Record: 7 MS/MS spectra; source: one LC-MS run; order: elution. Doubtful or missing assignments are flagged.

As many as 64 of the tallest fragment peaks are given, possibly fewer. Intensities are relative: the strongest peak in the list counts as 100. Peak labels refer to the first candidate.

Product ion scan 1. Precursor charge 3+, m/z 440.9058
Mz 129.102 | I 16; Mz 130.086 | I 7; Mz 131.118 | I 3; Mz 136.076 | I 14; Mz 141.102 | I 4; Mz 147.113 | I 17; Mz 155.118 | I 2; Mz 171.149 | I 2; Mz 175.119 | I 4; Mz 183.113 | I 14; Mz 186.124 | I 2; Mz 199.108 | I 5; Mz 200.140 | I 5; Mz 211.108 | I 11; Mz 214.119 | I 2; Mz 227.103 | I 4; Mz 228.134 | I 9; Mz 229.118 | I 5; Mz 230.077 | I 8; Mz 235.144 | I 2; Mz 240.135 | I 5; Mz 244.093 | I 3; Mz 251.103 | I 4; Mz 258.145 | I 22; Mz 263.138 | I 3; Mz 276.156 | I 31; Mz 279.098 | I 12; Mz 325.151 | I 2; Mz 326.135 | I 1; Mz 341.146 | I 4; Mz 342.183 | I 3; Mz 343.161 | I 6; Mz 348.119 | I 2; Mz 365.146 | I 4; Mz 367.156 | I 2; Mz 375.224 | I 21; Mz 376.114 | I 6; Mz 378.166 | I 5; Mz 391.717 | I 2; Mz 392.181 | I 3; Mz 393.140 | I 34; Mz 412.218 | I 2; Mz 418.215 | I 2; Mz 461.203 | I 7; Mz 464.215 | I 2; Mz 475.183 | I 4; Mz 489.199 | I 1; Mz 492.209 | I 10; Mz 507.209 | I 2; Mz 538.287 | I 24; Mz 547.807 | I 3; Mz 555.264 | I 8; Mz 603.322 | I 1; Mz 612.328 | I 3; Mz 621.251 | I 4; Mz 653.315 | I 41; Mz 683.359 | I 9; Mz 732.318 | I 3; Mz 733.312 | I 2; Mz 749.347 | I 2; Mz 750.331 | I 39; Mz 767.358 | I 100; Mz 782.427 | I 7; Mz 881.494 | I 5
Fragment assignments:
683.359: y5
555.264: y4
782.427: y6
199.108: a2
881.494: y7
175.119: y1
341.146: b3
227.103: b2
612.328: y10²⁺
342.183: y5²⁺
547.807: y9²⁺
391.717: y6²⁺
603.322: y10-H2O²⁺
Proposed sequence: PENVVVKDQHR
How sure: highly likely, 90%

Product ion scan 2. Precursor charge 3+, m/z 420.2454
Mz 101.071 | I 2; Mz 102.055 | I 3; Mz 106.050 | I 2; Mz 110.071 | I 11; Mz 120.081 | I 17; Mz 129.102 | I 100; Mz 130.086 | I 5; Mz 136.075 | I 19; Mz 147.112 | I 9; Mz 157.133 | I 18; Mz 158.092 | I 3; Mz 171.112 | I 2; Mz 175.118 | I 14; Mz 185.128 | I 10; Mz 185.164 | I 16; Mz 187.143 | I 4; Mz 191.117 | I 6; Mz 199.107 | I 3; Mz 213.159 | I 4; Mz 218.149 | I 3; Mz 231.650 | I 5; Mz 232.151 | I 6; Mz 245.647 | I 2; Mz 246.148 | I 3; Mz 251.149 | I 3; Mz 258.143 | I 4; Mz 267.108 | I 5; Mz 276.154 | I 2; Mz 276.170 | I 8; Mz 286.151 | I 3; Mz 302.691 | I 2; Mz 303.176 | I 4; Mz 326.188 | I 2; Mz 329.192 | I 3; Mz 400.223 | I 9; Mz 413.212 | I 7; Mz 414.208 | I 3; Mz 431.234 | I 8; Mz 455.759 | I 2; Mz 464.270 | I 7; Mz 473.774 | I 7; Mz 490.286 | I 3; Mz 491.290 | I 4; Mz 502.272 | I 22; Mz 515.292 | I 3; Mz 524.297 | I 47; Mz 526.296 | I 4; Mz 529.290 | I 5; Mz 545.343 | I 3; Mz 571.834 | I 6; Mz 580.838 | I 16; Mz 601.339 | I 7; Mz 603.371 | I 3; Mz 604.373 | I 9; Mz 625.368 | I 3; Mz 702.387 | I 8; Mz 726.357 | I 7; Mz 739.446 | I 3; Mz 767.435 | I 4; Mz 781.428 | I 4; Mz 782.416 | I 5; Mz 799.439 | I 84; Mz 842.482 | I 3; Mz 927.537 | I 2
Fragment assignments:
799.439: y7
502.272: y4
157.133: a2
120.081: immonium F
175.118: y1
185.128: b2
400.223: y7²⁺
702.387: y6
431.234: y3
601.339: y5
464.270: y8²⁺
782.416: y7-NH3
529.290: y9-NH3²⁺
781.428: y7-H2O
303.176: y2
739.446: b7-H2O
158.092: y1-NH3
414.208: y3-NH3
286.151: y2-NH3
927.537: y8
101.071: immonium Q
455.759: y8-NH3²⁺
Proposed sequence: IAFKPTVAQQR
How sure: almost certain, 99%

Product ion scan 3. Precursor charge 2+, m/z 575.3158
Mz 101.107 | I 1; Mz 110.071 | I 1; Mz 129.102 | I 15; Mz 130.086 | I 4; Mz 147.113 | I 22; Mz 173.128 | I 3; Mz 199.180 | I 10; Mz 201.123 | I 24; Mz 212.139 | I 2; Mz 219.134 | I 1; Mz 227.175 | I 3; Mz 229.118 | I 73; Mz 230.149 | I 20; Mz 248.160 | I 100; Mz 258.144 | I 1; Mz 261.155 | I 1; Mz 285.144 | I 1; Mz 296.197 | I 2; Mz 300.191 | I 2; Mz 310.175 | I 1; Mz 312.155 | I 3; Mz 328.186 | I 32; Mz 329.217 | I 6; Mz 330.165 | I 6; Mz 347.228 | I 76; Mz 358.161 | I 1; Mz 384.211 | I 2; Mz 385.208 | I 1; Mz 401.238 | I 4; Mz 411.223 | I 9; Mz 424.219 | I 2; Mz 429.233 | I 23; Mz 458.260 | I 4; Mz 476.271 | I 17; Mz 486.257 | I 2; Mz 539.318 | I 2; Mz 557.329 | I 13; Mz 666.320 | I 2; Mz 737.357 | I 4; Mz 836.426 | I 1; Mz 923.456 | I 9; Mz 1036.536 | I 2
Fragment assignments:
147.113: y1
129.102: y1-H2O
199.180: a2
923.456: y8
130.086: y1-NH3
737.357: y6
227.175: b2
666.320: y5
424.219: y3
296.197: b3-H2O
1036.536: y9
261.155: y2
101.107: immonium K
836.426: y7
Proposed sequence: ILSVANQYNK
How sure: highly likely, 90%

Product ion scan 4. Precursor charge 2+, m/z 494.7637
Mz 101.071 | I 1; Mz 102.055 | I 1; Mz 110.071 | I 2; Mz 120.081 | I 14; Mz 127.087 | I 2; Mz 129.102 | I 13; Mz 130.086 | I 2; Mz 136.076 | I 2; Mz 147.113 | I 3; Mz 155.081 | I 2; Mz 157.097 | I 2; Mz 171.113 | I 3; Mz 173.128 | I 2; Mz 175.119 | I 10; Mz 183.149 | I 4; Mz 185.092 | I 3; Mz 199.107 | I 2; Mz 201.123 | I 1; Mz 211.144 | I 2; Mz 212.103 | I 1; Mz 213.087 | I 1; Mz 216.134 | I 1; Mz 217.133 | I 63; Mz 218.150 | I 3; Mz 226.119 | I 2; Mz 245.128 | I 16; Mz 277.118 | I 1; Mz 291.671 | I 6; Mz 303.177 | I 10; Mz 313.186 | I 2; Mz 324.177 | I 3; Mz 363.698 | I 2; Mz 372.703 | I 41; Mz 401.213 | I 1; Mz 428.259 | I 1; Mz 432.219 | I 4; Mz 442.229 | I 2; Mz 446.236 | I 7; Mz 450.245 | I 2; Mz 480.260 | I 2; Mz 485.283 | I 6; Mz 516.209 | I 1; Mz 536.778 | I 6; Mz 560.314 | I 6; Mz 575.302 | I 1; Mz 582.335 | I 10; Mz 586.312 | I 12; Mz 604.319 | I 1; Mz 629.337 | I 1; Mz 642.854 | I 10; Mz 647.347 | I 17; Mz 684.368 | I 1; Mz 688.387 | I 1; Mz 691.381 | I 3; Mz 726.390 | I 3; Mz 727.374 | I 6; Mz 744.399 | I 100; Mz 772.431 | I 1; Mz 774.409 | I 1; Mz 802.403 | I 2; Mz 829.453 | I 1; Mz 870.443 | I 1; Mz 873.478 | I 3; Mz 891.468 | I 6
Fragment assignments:
744.399: y6
217.133: a2
372.703: y6²⁺
647.347: y5
245.128: b2
120.081: immonium F
303.177: y2
175.119: y1
446.236: y7²⁺
891.468: y7
560.314: y4
727.374: y6-NH3
432.219: y3
185.092: internal-PS
726.390: y6-H2O
324.177: y5²⁺
157.097: internal-PS-CO
313.186: internal-PSK
442.229: internal-PSKE
363.698: y6-H2O²⁺
102.055: immonium E
101.071: immonium Q
629.337: y5-H2O
216.134: internal-SK
Proposed sequence: PFPSKEQR
How sure: almost certain, 99%

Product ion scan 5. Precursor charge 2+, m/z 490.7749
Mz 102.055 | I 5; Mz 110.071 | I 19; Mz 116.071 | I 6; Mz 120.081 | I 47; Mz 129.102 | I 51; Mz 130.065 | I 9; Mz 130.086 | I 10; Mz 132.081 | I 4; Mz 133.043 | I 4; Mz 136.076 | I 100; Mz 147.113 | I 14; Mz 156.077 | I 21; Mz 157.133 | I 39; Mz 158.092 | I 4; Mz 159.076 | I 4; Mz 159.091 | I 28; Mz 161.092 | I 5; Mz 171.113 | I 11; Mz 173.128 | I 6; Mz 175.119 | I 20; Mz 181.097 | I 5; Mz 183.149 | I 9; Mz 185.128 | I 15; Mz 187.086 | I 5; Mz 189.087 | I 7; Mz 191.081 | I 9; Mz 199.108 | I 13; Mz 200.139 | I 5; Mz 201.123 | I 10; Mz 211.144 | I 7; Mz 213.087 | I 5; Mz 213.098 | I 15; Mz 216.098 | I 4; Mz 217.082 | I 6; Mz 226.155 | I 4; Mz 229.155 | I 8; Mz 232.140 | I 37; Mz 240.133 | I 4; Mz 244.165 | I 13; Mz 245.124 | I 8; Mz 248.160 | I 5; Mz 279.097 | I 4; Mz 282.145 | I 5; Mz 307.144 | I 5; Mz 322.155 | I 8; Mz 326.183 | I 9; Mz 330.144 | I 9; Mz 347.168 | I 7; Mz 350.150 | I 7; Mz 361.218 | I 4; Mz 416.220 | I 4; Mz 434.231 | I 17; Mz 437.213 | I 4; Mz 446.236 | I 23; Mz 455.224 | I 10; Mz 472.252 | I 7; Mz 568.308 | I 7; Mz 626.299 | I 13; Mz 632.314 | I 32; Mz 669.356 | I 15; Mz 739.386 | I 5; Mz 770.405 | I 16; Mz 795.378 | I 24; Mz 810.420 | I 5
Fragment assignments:
156.077: y1
110.071: immonium H
434.231: y8²⁺
770.405: y7
669.356: y6
213.098: y2
455.224: y4
326.183: y3
183.149: a2
211.144: b2
568.308: y5
102.055: immonium E
437.213: y4-H2O
Proposed sequence: LPTTLELGH
How sure: almost certain, 99%

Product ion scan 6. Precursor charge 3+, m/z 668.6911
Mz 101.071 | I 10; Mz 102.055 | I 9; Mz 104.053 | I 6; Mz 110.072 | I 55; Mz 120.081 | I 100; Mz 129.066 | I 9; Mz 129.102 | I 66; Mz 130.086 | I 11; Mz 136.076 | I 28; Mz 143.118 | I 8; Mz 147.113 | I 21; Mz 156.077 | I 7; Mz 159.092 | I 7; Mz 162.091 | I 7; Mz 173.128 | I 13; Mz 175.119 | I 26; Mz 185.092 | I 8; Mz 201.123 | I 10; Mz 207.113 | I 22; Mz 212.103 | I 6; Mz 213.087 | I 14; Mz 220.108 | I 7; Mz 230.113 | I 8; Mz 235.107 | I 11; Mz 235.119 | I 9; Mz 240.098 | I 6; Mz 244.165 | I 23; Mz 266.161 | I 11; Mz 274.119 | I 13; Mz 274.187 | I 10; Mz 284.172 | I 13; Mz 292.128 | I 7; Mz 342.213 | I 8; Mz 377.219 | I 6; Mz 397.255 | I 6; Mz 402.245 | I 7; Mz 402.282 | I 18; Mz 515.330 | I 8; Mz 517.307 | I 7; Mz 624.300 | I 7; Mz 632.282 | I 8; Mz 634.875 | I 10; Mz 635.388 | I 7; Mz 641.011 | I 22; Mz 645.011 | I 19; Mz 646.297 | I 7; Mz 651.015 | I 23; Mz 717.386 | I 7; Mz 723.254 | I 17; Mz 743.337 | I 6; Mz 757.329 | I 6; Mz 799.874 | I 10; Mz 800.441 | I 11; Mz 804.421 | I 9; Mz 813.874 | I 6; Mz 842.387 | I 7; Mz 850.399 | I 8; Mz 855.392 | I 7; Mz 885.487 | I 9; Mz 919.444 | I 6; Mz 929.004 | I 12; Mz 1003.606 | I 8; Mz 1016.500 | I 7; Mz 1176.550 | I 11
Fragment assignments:
120.081: immonium F
129.102: y1-H2O
110.072: immonium H
207.113: a2
147.113: y1
274.119: b3-H2O
284.172: y2
929.004: y17²⁺
130.086: y1-NH3
266.161: y2-H2O
235.107: b2
800.441: y14²⁺
634.875: y11²⁺
885.487: y16²⁺
804.421: b15²⁺
1003.606: y9
292.128: b3
397.255: y3
Proposed sequence: FSGITDDHKLAVSHVIHK
How sure: almost certain, 99%

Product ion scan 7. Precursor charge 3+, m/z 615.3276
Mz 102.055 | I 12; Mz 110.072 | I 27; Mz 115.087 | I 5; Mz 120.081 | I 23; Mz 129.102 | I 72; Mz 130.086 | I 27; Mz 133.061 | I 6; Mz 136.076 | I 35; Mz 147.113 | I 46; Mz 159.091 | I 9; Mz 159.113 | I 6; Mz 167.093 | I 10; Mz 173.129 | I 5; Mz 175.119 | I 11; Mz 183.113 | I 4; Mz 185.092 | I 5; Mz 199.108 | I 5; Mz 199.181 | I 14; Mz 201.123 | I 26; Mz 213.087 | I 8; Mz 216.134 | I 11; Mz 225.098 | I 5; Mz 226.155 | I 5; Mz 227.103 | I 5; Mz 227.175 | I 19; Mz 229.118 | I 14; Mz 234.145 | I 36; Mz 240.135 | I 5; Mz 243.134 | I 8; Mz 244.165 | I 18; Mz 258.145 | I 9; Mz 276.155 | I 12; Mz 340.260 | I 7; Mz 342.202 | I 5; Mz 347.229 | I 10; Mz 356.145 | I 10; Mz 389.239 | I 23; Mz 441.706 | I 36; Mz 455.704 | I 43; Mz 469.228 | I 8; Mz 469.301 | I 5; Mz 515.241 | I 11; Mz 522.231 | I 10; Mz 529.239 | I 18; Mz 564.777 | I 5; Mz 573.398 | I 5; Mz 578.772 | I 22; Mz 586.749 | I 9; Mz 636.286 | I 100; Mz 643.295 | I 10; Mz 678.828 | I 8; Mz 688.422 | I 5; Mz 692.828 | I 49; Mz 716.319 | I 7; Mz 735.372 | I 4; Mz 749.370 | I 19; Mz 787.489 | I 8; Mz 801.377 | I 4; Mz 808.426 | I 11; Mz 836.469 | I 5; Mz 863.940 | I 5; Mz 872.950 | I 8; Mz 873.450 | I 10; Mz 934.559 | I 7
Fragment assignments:
636.286: b10²⁺
129.102: y1-H2O
692.828: b11²⁺
147.113: y1
455.704: b7²⁺
234.145: y2
110.072: immonium H
130.086: y1-NH3
201.123: a2
120.081: immonium F
578.772: b9²⁺
227.175: internal-LL
749.370: b12²⁺
529.239: b8²⁺
229.118: b2
199.181: internal-LL-CO
102.055: immonium E
216.134: y2-H2O
808.426: y13²⁺
873.450: y14²⁺ iso1
347.229: y3
872.950: y14²⁺
787.489: y7
340.260: internal-LLL
716.319: b6
934.559: y8
573.398: y5
342.202: internal-DLL
863.940: y14-H2O²⁺
688.422: y6
Proposed sequence: VESDREH(cam)FVDLLLSK
How sure: less likely, 35%

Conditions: The digesting enzyme was trypsin. Data were collected on Q Exactive HF-X.